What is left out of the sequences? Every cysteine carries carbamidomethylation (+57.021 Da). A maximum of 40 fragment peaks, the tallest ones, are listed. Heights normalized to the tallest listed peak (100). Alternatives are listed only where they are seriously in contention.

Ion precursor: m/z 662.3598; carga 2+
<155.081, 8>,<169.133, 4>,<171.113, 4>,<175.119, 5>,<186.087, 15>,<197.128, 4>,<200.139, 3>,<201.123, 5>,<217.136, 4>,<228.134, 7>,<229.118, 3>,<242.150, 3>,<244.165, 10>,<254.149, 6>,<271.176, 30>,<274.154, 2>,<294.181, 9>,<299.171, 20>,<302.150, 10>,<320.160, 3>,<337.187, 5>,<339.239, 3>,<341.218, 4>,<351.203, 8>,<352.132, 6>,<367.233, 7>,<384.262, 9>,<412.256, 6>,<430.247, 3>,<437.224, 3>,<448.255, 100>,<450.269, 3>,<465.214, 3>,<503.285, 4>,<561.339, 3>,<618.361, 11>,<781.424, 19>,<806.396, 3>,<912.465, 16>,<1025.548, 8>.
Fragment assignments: {"294.18": "y2 +FK", "351.20": "y3 +G", "448.26": "y4 +P", "561.34": "y5 +I", "618.36": "y6 +G", "781.42": "y7 +Y", "912.47": "y8 +M", "1025.55": "y9 +L", "186.09": "b3 +AGG", "299.17": "b4 +L", "412.26": "b5 +L", "430.25": "y4-H2O", "271.18": "a4", "384.26": "a5", "155.08": "internal-PG", "171.11": "internal-GL", "228.13": "internal-GGL", "302.15": "internal-PGF", "341.22": "internal-GGLL", "352.13": "internal-MYG", "465.21": "internal-LMYG"}
Proposed sequence: AGGLLMYGIPGFK
ID confidence: 99%
Alternative assignments: none
Formula: C63H98N14O15S
Mass error: -0.5 ppm
Protein match: Glutamate synthase, small subunit (gltD, Q5LLZ4)
Residues: 183-195

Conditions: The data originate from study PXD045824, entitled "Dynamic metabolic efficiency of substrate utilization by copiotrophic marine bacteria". The study covers Alteromonas macleodii and Ruegeria pomeroyi DSS-3. The sample: strain: DSS-3; material: cells; medium: glucose + acetate. The proteins had been digested by trypsin. Instrument | Orbitrap Fusion.